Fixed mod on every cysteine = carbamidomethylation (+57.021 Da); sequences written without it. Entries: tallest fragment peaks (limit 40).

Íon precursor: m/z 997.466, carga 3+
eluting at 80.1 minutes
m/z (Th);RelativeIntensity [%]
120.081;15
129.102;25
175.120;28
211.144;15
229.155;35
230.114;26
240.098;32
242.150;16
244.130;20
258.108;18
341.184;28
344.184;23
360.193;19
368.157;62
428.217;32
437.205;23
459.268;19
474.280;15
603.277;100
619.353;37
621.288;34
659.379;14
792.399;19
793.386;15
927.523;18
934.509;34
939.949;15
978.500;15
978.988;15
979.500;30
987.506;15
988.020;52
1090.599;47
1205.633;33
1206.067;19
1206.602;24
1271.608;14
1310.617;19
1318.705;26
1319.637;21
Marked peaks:
y1 +R	175.120
y4 +GNL	459.268
y6 +TV	659.379
y8 +FQ	934.509
y10 +GV	1090.599
y11 +D	1205.633
y12 +L	1318.705
y17 2+	978.500
b2 +EQ	258.108
b2-H2O	240.098
b3-H2O	368.157
a2	230.114
F immonium	120.081
Sequence: EQQLQM(+15.99)M(+15.99)NEQDQHLDGVFQTVGNLR (high, 90%)
Modified residues: oxidation on M6 and oxidation on M7 | Elemental formula: C123H196N38O45S2 | Theoretical neutral mass: 2989.3658 Da | Backbone bonds with an ion: 9 of 24

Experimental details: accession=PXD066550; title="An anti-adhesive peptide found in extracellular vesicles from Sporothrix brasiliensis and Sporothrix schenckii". Sample species: Sporothrix sp. Cleavage enzyme: trypsin. Acquisition details: instrument Orbitrap Exploris 480, fragmentation HCD.